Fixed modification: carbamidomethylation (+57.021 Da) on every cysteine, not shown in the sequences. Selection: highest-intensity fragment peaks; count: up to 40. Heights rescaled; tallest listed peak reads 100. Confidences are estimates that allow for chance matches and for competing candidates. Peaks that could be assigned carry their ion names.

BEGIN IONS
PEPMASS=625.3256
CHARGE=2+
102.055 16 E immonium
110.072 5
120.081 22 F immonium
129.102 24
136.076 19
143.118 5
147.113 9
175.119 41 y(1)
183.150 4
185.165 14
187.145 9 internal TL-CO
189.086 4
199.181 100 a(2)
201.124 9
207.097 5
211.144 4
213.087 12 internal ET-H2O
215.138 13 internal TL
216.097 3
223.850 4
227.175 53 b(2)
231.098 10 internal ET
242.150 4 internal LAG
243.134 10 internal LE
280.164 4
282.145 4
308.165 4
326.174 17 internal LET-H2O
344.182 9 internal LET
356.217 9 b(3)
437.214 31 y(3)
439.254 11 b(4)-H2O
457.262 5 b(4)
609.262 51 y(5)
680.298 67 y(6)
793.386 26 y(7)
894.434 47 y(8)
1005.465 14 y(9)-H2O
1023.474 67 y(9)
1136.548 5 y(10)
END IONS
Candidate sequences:
1. LLETLAGDFDR (99%)
Mods: none
Chemical formula: C55H88N14O19
Calculated mass: 1248.6350 Da
Backbone bonds with an ion: 8 of 10
Precursor neutral mass: 1248.637 Da
Order not shown by the fragments: G7-D8, F9-D10

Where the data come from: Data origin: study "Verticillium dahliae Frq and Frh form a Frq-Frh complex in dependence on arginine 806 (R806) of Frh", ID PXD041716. The sample originates from Verticillium dahliae JR2. Digestion of the proteins employed trypsin. The experiment used Q Exactive HF as its mass spectrometer. Charge deconvolution was applied to those fragments whose charge was readable.